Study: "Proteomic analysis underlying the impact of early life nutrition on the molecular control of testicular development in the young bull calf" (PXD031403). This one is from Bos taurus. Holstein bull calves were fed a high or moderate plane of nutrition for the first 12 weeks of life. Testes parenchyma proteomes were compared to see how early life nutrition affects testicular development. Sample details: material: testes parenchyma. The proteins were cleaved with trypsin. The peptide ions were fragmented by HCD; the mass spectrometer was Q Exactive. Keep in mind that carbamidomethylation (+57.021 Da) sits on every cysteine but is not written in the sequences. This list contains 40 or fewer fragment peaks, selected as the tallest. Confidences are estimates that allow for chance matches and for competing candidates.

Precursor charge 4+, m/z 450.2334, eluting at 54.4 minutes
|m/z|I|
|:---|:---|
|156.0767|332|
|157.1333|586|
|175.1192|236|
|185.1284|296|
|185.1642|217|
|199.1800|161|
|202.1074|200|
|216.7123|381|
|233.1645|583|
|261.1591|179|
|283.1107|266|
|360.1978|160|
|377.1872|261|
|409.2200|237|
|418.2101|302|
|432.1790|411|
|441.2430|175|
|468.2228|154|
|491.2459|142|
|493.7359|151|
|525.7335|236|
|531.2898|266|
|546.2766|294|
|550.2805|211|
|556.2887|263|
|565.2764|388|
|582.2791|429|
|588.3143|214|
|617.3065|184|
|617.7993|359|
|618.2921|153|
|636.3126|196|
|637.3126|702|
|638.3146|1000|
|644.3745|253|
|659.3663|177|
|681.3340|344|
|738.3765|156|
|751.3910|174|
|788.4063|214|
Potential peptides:
- THGLFLPEDENLREK | possible, 60%
Measured neutral mass: 1796.904 Da
Assigned peaks:
y9²⁺	565.2764
y9³⁺	377.1872
b4	409.2200
b5	556.2887
b11-H2O²⁺	618.2921